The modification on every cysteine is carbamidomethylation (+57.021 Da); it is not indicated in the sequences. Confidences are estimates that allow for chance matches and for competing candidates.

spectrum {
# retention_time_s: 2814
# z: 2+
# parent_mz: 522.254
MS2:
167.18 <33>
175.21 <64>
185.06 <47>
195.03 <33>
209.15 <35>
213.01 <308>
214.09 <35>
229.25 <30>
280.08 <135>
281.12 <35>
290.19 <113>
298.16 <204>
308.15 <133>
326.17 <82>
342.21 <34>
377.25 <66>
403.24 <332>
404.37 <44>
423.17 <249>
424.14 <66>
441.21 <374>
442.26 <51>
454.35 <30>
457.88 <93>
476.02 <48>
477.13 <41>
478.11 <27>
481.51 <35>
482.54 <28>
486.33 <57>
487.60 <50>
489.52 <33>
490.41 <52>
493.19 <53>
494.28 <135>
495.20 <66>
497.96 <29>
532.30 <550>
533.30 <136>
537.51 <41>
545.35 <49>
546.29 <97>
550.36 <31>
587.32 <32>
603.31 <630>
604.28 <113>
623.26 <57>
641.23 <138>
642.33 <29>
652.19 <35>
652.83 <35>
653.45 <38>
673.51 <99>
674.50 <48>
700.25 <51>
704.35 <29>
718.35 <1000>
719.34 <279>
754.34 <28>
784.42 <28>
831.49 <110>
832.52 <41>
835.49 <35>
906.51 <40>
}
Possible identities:
1. [Delta:H(2)C(2)]-EGLDAELDR, 70%
2. something unlisted, 30%
Marked peaks:
718.35 → y6+
603.31 → y5+
532.30 → y4+
441.21 → b4+
403.24 → y3+
213.01 → b2+
719.34 → y6+ M+1
423.17 → b4-H2O+
298.16 → a3+
641.23 → b6+
533.30 → y4+ M+1
494.28 → b5-H2O+
308.15 → b3-H2O+
604.28 → y5+ M+1
290.19 → y2+
831.49 → y7+
326.17 → b3+
424.14 → b4-H2O+ M+1
175.21 → y1+
623.26 → b6-H2O+
700.25 → y6-H2O+
442.26 → b4+ M+1
185.06 → a2+
404.37 → y3+ M+1
832.52 → y7+ M+1
195.03 → b2-H2O+
642.33 → b6+ M+1
754.34 → b7+

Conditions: Taxon: Trypanosoma cruzi Dm28c. Conditions of this sample: strain: Dm28c; treatment: pull-down bait TcSub2. Digest: trypsin. Mass spectrometer used: LTQ Orbitrap XL ETD. Fragment tolerance: 0.5 m/z.